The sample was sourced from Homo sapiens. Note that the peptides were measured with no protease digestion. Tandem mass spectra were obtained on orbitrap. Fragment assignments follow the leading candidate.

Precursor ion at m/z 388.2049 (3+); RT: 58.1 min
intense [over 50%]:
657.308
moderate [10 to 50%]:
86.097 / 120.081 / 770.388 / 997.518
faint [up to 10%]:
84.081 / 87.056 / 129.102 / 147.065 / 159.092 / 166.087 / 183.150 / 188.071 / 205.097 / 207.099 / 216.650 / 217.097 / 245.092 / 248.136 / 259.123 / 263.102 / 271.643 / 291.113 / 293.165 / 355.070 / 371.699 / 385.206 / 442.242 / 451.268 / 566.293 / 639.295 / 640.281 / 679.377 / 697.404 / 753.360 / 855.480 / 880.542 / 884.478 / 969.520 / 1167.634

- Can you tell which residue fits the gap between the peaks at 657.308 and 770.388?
  gap=113.080; residue=leucine or isoleucine (L/I); residue mass=113.084

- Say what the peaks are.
  166.087  y1
271.643  b4²⁺
657.308  b5
770.388  b6
442.242  b7²⁺
997.518  b8
263.102  y2-NH3
639.295  b5-H2O
640.281  b5-NH3
753.360  b6-NH3
969.520  a8
86.097  immonium L/I
87.056  immonium N
120.081  immonium F

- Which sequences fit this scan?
  RRNDDIINF
Probability correct: 0.98
Alternative assignments: none found